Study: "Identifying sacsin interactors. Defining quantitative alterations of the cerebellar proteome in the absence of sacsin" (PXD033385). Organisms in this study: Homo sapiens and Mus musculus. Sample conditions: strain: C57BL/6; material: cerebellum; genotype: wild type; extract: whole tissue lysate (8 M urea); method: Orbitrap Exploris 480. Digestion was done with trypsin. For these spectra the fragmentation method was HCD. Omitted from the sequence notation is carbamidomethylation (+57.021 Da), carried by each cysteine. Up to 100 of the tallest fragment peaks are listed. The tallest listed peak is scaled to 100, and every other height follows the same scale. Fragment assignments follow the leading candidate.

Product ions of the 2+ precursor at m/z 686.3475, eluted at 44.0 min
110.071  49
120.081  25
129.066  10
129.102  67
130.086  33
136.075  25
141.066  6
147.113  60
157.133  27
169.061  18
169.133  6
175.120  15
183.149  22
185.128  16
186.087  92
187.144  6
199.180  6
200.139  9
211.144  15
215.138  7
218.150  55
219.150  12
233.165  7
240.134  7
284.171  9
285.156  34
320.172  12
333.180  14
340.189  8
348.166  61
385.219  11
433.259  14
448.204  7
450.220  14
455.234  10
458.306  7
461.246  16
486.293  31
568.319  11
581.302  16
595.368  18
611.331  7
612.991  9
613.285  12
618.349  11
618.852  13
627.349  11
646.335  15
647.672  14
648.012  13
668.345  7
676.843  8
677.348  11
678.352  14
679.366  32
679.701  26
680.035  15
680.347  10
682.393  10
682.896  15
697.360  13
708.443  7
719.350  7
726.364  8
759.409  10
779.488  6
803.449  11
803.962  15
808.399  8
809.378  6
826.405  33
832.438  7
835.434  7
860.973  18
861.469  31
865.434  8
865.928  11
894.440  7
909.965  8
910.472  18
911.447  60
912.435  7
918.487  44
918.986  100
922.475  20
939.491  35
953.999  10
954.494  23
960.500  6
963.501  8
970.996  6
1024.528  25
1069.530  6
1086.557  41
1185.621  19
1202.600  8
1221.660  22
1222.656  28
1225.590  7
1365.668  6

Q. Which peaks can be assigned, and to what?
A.
147.113: y(1) +K
450.220: y(4) +STD
613.285: y(5) +Y
726.364: y(6) +L
911.447: y(8) +GQ
1024.528: y(9) +I
581.302: y(10)^2+ +H
348.166: b(3) +(pyro)-QVH
461.246: b(4) +I
646.335: b(6) +GQ
759.409: b(7) +L
922.475: b(8) +Y
1225.590: b(11) +STD
129.102: y(1)-H2O
130.086: y(1)-NH3
320.172: a(3)
433.259: a(4)
677.348: parent-H2O^2+
110.071: imm. H
136.075: imm. Y

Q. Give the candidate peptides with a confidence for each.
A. (pyro)-QVHIGQLYSTDK 99%

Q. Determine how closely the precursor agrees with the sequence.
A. Computed m/z 686.3488, giving -1.9 ppm error.

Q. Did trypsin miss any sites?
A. Missed cleavages: none.

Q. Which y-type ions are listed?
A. y1, y4, y5, y6, y8, y9 and y10.

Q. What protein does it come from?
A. LYR motif-containing protein 4 (LYRM4, Q9HD34, Homo sapiens), residues 69 to 80; it is shared, with other genes numbering 1.